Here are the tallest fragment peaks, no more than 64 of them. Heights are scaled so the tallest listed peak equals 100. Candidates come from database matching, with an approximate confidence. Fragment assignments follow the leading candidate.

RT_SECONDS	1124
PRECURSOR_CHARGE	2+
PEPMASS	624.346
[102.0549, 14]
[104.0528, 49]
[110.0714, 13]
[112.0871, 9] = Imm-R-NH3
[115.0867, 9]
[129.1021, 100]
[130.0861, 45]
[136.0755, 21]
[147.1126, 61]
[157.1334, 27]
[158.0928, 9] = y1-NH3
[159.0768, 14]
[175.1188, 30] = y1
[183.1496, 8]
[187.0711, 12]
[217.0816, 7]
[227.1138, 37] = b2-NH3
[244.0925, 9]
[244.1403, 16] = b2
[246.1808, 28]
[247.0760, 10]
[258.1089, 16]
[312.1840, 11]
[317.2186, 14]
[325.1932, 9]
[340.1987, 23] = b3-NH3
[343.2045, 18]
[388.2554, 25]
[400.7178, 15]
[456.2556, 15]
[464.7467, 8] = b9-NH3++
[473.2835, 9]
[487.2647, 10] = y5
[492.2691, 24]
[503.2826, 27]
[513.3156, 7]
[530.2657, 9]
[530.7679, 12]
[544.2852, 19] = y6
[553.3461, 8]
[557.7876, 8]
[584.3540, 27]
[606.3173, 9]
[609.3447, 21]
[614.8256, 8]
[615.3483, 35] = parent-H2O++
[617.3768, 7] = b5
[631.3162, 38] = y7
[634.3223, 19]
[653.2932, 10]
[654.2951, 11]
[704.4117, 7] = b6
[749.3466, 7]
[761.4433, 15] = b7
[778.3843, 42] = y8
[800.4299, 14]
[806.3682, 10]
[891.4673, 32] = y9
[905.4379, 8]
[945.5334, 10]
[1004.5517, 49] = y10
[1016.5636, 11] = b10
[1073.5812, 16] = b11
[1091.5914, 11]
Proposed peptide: SRILFSGPSAGR
Confidence in the match: 0.50
Alternatives: SRLLFSGPSAGR (prob. 0.50)
Leucine and isoleucine cannot be told apart here.
Observed mass: 1246.677 Da

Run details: Sample source (organism): Akkermansia muciniphila ATCC BAA-835. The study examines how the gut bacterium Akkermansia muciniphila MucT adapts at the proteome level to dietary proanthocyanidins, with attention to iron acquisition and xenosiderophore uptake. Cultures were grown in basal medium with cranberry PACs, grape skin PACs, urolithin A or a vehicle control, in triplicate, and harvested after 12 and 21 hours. Conditions of this sample: strain: MucT (ATCC BAA-835); material: cells; medium: basal medium; treatment: vehicle control; time: 21 h. enzyme=trypsin. Tandem mass spectra were obtained on Orbitrap Exploris 480 by means of HCD fragmentation.